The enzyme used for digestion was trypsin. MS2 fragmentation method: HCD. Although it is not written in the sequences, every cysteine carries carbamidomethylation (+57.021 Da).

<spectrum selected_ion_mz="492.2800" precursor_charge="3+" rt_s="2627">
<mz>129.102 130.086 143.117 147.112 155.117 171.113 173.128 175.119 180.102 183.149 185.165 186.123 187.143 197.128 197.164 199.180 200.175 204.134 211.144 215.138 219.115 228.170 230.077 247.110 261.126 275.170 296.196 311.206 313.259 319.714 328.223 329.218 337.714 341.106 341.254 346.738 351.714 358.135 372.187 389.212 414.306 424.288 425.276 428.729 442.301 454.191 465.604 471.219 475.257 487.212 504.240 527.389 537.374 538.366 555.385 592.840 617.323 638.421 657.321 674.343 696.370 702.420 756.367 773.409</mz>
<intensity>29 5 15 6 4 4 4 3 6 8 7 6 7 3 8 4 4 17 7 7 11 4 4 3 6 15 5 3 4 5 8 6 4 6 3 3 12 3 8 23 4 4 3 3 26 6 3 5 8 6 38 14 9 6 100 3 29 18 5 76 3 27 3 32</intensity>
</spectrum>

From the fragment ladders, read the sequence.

Taking the precursor at m/z 492.2800 with its charge of 3+, we get a neutral mass of 1473.818 Da.

y ladder as read from the C-terminus, with water plus a proton (19.018) as the base:
y1 147.112: +128.094 = K
y2 204.134: +57.022 = G
y3 275.170: +71.036 = A
y4 389.212: +114.042 = N
y5 504.240: +115.028 = D
y6 617.323: +113.083 = L/I
y7 674.343: +57.020 = G
y8 773.409: +99.066 = V
How far from the last y ion to MH+? 701.42 = a stretch that the mass alone does not identify

Reading the b ions from the N-terminus, with a proton (1.007) as the start:
b2 228.170: +227.163 = a gap consistent with K + V
b3 329.218: +101.048 = T
b4 442.301: +113.083 = L/I
b5 555.385: +113.084 = L/I
b6 702.420: +147.035 = M(+15.99)

Together the steps give (227.163 Da)TLLM[+15.9949]VGLDNAGK, with each open stretch written as its mass. L = Leu or Ile.

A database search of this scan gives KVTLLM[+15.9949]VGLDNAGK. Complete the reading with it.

- KV: calculated 227.163, observed 227.163
Total: 1473.823 Da calculated, 1473.818 Da from the precursor.

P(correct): 0.99
Labelled peaks: 147.112: y1+, 204.134: y2+, 275.170: y3+, 389.212: y4+, 504.240: y5+, 617.323: y6+, 674.343: y7+, 773.409: y8+, 228.170: b2+, 329.218: b3+, 442.301: b4+, 555.385: b5+, 702.420: b6+, 351.714: b6++, 129.102: y1-H2O+, 130.086: y1-NH3+, 186.123: y2-H2O+, 372.187: y4-NH3+, 487.212: y5-NH3+, 657.321: y7-NH3+, 211.144: b2-NH3+, 311.206: b3-H2O+, 424.288: b4-H2O+, 425.276: b4-NH3+, 537.374: b5-H2O+, 638.421: b6-CH4SO+, 200.175: a2+, 414.306: a4+, 527.389: a5+, 143.117: internal-GL-CO, 171.113: internal-GL, 187.143: internal-TL-CO, 197.128: internal-TL-H2O, 215.138: internal-TL, 219.115: internal-M[+15.9949]V-CO, 230.077: internal-DN, 247.110: internal-M[+15.9949]V, 261.126: internal-LM[+15.9949], 328.223: internal-TLL, 358.135: internal-DNAG, 475.257: internal-TLLM[+15.9949]